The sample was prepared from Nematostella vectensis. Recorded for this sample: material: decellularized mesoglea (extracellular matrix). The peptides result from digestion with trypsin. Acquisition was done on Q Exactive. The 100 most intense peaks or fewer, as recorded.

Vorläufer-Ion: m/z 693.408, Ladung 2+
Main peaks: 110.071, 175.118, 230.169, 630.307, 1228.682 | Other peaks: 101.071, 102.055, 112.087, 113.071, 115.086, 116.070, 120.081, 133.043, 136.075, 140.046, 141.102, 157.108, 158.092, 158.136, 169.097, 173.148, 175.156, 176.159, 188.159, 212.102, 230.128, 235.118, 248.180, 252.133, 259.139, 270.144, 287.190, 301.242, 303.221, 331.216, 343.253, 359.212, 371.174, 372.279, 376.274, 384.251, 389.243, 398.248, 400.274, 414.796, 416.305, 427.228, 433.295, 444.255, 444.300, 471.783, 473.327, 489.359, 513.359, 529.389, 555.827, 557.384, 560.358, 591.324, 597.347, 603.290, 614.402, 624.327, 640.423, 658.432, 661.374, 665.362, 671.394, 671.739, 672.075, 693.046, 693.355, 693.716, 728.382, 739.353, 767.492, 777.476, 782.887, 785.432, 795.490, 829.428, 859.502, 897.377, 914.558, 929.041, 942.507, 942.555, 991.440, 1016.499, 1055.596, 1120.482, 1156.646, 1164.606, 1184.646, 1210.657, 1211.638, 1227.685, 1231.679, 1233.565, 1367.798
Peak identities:
ion	m/z
imm(H)	110.071
imm(R-NH3)	112.087
imm(F)	120.081
y1-H2O	157.108
y1-NH3	158.092
y1	175.118
whole tag	230.169
PAT-H2O internal	252.133
y2-NH3	259.139
PAT internal	270.144
a1	303.221
b1	331.216
b5-H2O++	389.243
b5++	398.248
a2	416.305
y4-NH3	427.228
y4	444.255
b2	444.300
b6++	471.783
a3	529.389
b8++	555.827
b3	557.384
y5	591.324
b9-H2O++	597.347
b4-H2O	640.423
b4	658.432
y6	728.382
a5	767.492
b5-H2O	777.476
b5	795.490
y7	829.428
a6	914.558
y8	942.507
b6	942.555
y9	1055.596
Match: (+229.16)-TLITHFPATR
Probability correct: 0.99
Close rivals: nothing close
Modified residues: a TMT 6/10/11-plex tag on the N-terminus
Molecular formula: C61[13C]4H105N16[15N]O16
Calculated monoisotopic mass: 1384.8030 Da
Matched intensity: 49%
Bonds covered: 8 of 9
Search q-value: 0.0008
Species: Nematostella vectensis
Residues whose order the peaks leave open: P7-A8